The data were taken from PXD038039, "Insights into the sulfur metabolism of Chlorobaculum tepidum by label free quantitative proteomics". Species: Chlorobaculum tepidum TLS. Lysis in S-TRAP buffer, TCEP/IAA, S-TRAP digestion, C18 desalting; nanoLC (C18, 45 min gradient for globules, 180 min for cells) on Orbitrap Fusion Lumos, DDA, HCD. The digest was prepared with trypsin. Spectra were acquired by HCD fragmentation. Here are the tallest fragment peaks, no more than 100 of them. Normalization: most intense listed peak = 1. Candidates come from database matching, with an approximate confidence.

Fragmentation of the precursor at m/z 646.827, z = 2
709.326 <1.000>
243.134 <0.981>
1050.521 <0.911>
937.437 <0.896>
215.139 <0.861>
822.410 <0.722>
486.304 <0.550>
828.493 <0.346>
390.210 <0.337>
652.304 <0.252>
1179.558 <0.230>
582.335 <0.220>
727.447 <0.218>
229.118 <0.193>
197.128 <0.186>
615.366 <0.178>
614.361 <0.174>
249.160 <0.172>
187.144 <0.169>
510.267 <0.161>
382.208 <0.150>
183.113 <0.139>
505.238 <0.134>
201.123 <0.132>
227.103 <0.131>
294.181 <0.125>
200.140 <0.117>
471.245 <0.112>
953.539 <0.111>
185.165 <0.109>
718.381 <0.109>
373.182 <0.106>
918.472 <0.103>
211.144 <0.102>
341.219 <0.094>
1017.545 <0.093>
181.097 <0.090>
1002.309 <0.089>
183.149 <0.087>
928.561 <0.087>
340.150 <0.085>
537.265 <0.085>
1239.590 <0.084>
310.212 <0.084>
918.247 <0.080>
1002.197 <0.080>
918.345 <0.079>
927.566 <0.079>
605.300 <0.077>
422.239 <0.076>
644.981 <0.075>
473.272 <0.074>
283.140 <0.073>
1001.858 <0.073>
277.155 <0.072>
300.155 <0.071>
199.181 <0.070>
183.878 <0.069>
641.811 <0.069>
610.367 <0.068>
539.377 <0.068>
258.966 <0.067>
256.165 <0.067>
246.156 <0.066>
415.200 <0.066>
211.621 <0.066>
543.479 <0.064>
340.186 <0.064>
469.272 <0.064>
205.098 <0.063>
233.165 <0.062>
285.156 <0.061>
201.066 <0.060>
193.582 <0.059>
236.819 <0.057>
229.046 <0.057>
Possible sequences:
1. IEIDLGFDQSR [0.99]
Modified residues: none
Calculated mass: 1291.6408 Da
Intensity explained: 51%
Bonds covered: 8 of 10
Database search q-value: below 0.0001
Source protein: Magnesium-protoporphyrin IX monomethyl ester oxidative cyclase, 66 kDa subunit (bchE, H2VFK1)
Species: Chlorobaculum tepidum
Observed mass: 1291.639 Da
Ions assigned:
201.12: internal ID-28
205.10: internal GF
215.14: a2
229.12: internal ID
243.13: b2
373.18: y3-17
390.21: y3
471.25: b4
505.24: y4
652.30: y5
709.33: y6
822.41: y7
937.44: y8
1050.52: y9
1179.56: y10